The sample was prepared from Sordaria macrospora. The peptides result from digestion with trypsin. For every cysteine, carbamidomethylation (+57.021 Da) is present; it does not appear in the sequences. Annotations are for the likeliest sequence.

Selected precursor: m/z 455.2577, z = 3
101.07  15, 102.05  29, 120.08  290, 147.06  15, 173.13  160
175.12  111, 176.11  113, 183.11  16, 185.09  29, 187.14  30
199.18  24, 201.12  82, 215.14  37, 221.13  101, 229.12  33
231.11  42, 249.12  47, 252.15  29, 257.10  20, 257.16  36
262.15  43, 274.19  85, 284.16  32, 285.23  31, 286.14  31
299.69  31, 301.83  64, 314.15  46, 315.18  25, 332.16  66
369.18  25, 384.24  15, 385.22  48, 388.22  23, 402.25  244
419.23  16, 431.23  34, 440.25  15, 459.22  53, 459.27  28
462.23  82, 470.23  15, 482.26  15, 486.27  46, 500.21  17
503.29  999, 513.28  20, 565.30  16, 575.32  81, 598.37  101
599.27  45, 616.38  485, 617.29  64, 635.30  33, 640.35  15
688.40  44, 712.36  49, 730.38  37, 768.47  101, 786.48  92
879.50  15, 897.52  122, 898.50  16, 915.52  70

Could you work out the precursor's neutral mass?
1362.751 Da, calculated as (m/z − 1.00728) × 3.

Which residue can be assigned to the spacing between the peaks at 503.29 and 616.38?
Gap of 113.09 observed, consistent with residue mass 113.08 for leucine or isoleucine (L/I).

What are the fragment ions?
y1 +R 175.12, y2 +V 274.19, y3 +Q 402.25, y4 +T 503.29, y4^2 252.15, y5 +L 616.38, y7 +GL 786.48, y8 +E 915.52, b2 +FT 249.12, b6 635.30, y2-NH3 257.16, y3-H2O 384.24, y3-NH3 385.22, y4-NH3 486.27, y5-H2O 598.37, y5-H2O^2 299.69, y7-H2O 768.47, y8-H2O 897.52, y8-NH3 898.50, b2-H2O 231.11, b3-H2O 332.16, b4-H2O 431.23, b6-H2O 617.29, b7-H2O 730.38, a2 221.13, int. TV-CO 173.13, int. TV-H2O 183.11, int. LT-CO 187.14, int. TV 201.12, int. LT 215.14, int. VE 229.12, int. VEG 286.14, imm(Q) 101.07, imm(E) 102.05, imm(F) 120.08

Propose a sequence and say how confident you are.
- FTTVEGLLTQVR (prob. 99%)